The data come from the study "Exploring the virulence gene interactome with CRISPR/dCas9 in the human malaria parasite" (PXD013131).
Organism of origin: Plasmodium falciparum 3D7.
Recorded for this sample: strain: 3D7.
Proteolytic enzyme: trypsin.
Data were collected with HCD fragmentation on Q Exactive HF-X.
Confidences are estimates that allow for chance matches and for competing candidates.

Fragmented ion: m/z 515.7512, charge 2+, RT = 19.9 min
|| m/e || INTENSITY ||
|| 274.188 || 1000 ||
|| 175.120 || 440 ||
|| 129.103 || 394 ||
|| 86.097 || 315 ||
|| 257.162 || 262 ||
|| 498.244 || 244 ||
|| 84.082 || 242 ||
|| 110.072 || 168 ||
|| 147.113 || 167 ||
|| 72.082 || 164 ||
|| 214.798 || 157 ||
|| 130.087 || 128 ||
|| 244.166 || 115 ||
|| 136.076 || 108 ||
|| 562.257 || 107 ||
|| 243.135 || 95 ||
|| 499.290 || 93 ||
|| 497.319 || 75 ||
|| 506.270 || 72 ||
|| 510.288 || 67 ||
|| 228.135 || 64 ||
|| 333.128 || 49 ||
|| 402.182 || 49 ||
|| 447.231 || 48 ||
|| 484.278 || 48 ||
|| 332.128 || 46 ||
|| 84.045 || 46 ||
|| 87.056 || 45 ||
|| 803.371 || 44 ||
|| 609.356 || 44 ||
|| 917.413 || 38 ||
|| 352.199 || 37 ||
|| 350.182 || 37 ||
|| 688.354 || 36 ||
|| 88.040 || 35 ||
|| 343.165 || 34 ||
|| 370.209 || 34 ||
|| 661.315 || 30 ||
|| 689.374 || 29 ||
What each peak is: 84.045 -> imm E-H2O; 84.082 -> imm K-NH3; 86.097 -> imm L/I; 87.056 -> imm N; 88.040 -> imm D; 110.072 -> imm H; 129.103 -> y1-H2O+; 130.087 -> y1-NH3+; 147.113 -> y1+; 228.135 -> b2+; 257.162 -> y2-H2O+; 343.165 -> b3+; 803.371 -> y6+; 917.413 -> y7+
ID: LNDFHEQK
Confidence: 0.95
Modifications: none
Monoisotopic mass: 1029.4880 Da
Precursor error: -0.1 ppm
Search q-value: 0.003